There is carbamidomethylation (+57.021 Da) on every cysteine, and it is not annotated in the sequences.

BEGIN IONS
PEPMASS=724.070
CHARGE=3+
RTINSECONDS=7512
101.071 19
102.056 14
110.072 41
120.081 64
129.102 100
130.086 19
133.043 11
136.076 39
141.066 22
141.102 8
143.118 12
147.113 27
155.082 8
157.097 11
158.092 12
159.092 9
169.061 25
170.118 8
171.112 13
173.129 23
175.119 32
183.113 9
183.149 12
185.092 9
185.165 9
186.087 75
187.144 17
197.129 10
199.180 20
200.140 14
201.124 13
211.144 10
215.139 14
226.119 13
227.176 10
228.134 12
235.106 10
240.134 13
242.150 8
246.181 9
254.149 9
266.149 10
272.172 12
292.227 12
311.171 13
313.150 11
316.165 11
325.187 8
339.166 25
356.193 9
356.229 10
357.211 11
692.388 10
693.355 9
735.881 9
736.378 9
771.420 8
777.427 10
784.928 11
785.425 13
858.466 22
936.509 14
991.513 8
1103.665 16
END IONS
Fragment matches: 147.113 -> y1, 246.181 -> y2, 784.928 -> y14++, 858.466 -> y15++, 936.509 -> y17++, 186.087 -> b2, 356.193 -> b4, 129.102 -> y1-H2O, 130.086 -> y1-NH3, 356.229 -> y3-H2O, 357.211 -> y3-NH3, 169.061 -> b2-NH3, 339.166 -> b4-NH3, 158.092 -> a2, 316.165 -> internal-FAP, 101.071 -> imm. Q, 102.056 -> imm. E, 110.072 -> imm. H, 120.081 -> imm. F, 785.425 -> y14++ iso1
Leading candidate: ANLGVFSVFAPRGEHTLQVK
Reliability: high, 90%
Chemical formula: C99H156N28O27
Monoisotopic mass: 2169.1695 Da
Explained intensity: 49%
Bond coverage: 7 of 19
Stretches of unproven order: A1-N2, S7-Q18

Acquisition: Sample from Homo sapiens. Experimental condition: material: peripheral blood mononuclear cells; treatment: inflammatory stimulation; extract: nuclear proteins; method: Q Exactive LC-MS/MS. Peptides were produced with trypsin as the protease. The method of fragmentation was HCD.